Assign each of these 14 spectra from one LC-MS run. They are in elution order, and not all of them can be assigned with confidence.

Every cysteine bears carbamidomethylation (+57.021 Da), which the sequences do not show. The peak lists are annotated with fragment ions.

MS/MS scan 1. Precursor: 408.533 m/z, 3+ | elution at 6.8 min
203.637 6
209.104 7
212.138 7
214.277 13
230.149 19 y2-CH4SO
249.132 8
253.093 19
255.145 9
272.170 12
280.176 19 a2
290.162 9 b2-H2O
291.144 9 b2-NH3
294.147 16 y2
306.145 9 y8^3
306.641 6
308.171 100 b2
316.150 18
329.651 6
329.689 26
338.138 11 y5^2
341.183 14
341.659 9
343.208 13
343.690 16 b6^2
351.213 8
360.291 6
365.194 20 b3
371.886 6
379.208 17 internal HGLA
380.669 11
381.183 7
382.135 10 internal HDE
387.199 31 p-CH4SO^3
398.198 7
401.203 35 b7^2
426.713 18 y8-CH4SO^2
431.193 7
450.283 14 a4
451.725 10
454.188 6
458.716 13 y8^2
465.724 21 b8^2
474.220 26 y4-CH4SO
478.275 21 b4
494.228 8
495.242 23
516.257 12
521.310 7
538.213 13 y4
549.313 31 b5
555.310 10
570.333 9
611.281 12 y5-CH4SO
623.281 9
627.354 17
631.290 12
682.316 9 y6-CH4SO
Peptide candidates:
* K(ac)HGLAHDEM(ox)K: 0.98
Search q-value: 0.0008

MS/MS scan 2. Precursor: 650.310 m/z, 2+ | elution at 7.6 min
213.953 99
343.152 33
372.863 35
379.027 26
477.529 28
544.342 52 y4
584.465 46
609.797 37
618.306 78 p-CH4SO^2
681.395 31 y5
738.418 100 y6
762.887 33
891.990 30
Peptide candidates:
* GM(ox)DNQGHK(ac)NLK: 0.80
* GM(ox)DNQGHKNLK(ac): 0.10
The fragments leave the site open.

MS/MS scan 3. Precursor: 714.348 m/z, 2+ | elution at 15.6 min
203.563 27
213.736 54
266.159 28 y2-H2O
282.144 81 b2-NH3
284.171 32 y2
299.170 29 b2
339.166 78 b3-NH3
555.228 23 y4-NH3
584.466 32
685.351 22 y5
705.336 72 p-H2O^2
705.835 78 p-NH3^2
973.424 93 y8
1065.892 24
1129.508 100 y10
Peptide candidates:
* QK(ac)GVGACIQCHK: 0.80
* (ac)-QKGVGACIQCHK: 0.05
The fragments leave the site open.

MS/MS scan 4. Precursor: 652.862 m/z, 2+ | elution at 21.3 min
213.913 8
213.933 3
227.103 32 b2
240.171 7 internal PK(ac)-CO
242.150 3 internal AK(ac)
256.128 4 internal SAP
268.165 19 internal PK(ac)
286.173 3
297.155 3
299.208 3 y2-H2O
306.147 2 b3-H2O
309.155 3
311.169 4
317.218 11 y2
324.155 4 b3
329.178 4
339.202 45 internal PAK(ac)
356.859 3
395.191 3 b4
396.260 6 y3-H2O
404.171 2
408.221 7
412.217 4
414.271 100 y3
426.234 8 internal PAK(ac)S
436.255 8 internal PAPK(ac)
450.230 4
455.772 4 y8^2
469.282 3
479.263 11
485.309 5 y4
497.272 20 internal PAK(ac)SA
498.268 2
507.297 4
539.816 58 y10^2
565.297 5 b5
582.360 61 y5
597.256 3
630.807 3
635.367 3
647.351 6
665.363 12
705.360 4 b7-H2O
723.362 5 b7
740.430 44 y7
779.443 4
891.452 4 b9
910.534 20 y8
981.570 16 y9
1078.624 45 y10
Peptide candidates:
* PEPAK(ac)SAPAPK(ac)K: 0.85
* PEPAK(ac)SAPAPKK(ac): 0.05
The fragments leave the site open.

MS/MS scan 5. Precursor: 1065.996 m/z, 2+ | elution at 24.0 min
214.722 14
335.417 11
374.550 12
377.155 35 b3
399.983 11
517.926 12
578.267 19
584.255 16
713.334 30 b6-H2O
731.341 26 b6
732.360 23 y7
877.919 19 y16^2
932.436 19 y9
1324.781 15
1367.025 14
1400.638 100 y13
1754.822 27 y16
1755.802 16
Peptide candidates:
* (pyro)-QQHPSK(ac)PQQDAEAASAEQR: 0.60

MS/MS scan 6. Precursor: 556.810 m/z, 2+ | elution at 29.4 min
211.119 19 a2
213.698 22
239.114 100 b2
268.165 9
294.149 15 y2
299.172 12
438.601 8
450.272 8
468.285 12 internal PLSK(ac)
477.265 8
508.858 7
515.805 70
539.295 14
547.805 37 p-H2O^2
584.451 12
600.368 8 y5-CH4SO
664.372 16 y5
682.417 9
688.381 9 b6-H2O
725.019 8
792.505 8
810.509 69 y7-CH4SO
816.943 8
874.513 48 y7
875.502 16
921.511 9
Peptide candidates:
* HTPLSK(ac)LM(ox)K: 0.90
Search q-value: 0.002

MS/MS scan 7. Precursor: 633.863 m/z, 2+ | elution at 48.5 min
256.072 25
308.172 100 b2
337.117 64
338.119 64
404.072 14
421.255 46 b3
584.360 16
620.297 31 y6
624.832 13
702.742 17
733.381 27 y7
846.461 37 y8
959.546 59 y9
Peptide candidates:
* K(ac)HLLIGVSSDR: 0.90
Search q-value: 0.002

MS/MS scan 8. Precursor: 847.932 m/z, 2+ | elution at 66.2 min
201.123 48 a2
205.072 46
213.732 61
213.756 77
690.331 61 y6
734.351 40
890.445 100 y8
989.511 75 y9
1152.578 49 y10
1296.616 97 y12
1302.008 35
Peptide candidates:
* DIK(ac)GSYVSIHSSGFR: 0.90
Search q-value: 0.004

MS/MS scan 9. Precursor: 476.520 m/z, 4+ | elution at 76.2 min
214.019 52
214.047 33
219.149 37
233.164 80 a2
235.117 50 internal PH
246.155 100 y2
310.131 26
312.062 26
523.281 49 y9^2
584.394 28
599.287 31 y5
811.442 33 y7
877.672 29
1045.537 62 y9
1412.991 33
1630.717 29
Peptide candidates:
* IFVGTK(ac)GIPHLVTHDAR: 0.85
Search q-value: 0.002

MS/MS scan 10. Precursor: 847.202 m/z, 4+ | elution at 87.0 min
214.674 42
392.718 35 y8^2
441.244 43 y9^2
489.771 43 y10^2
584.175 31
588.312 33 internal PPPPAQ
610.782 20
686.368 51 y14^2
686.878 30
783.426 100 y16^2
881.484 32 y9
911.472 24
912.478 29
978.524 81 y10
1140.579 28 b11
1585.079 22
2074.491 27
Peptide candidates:
* TQPPTTVSTGK(ac)PTSQVPAPPPPAQPPPAAVEAAR: 0.50
* (ac)-TQPPTTVSTGKPTSQVPAPPPPAQPPPAAVEAAR: 0.10
The fragments leave the site open.

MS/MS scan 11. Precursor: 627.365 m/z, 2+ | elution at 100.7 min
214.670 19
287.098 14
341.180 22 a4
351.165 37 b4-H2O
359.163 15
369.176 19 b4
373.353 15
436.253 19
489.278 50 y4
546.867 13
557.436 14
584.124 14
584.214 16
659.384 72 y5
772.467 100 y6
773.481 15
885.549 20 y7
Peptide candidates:
* (pyro)-QLGSILK(ac)TNVR: 0.90
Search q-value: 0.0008

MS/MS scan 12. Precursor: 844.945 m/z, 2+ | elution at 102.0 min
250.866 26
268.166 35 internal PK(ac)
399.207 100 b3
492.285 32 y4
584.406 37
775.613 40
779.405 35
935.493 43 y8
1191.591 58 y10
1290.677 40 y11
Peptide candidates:
* MPK(ac)VQQTVQDLFGR: 0.75
* (ac)-MPKVQQTVQDLFGR: 0.15
The fragments leave the site open.

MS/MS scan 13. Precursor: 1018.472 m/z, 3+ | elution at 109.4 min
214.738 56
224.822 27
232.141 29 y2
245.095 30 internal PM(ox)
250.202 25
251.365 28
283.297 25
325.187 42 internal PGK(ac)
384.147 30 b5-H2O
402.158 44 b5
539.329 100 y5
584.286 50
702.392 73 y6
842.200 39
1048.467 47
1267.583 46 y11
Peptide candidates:
* SGDAAIVDMVPGK(ac)PM(ox)CVESFSDYPPLGR: 0.30
* SGDAAIVDM(ox)VPGK(ac)PMCVESFSDYPPLGR: 0.30
The fragments leave the site open.

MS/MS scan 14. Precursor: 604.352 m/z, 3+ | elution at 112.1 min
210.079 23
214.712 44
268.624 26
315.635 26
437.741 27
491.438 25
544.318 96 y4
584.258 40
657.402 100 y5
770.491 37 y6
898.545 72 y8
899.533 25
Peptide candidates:
* VGISSGK(ac)EIGALLQQLR: 0.90
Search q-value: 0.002

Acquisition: The specimen is from Homo sapiens. Sample details: strain: HepG2; material: cells; health: hepatoblastoma; genotype: wild type; extract: lysine acetylation peptide enrichment (pan anti-Kac). The proteins were cleaved with trypsin. Spectra from Q Exactive HF, fragmentation method HCD.